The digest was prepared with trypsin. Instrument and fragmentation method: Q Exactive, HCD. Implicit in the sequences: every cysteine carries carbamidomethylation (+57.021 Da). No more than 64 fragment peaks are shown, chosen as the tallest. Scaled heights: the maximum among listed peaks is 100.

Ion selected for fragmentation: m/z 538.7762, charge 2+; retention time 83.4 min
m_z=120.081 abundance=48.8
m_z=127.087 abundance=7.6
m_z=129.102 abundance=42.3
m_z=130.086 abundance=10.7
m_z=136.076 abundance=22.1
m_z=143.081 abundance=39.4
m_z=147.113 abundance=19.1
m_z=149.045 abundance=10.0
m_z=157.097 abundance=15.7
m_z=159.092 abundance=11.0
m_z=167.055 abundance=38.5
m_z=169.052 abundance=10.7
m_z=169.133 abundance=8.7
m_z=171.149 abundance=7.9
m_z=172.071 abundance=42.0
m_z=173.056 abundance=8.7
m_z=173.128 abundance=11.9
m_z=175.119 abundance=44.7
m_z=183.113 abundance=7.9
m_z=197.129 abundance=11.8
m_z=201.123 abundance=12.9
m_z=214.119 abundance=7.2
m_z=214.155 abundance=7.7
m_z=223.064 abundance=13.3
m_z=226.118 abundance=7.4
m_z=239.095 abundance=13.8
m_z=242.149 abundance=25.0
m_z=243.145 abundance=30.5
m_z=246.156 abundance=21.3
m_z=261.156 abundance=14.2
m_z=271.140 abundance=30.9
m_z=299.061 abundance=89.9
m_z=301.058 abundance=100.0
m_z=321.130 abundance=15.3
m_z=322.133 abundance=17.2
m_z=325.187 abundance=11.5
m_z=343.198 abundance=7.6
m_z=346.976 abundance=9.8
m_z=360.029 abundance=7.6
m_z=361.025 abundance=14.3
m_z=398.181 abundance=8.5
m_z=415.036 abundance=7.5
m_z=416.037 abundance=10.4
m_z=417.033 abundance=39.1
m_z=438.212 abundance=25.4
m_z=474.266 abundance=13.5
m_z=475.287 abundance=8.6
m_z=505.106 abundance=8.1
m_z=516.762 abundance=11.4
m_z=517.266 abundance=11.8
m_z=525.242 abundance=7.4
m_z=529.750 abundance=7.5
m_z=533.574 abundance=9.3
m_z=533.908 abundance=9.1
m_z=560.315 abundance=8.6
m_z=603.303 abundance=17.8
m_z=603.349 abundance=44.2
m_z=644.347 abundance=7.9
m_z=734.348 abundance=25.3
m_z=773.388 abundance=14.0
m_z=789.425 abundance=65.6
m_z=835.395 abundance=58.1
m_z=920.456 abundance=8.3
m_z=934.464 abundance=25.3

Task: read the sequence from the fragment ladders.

The precursor has m/z 538.7762 and charge 2+, which gives a neutral mass of 1075.538 Da.

y series, reading in from the C-terminus, initial value water plus a proton (19.018):
y1 175.119: +156.101 = R
y2 246.156: +71.037 = A
y4 474.266: +228.110 = a mass that would fit D + L/I, or E + V, or M + P
y5 603.303: +129.037 = E
y6 734.348: +131.045 = M
y7 835.395: +101.047 = T
y8 934.464: +99.069 = V
Beyond the last y ion, up to the whole peptide (MH+): 142.08 = tentatively A + A

b series, N-terminal residue first, counted from a proton (1.007):
b? 143.081: +142.074 = tentatively A + A
b? 242.149: +99.068 = V
b? 343.198: +101.049 = T

The steps fix (142.074 Da)VTME(228.110 Da)AR, where a mass stands for residues that they leave open.

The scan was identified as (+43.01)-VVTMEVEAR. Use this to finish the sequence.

(+43.01)-V accounts for the 142.074 gap (calc. 142.074).
VE accounts for the 228.110 gap (calc. 228.111).
Its calculated mass is 1075.533 Da, and the precursor gives 1075.538.

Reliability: 0.85
What each peak is: y7 at 835.395 | y1 at 175.119 | b1 at 143.081 | y6 at 734.348 | y8 at 934.464 | b2 at 242.149 | y2 at 246.156 | y5 at 603.303 | y4 at 474.266 | b3-H2O at 325.187 | a2 at 214.155 | b3 at 343.198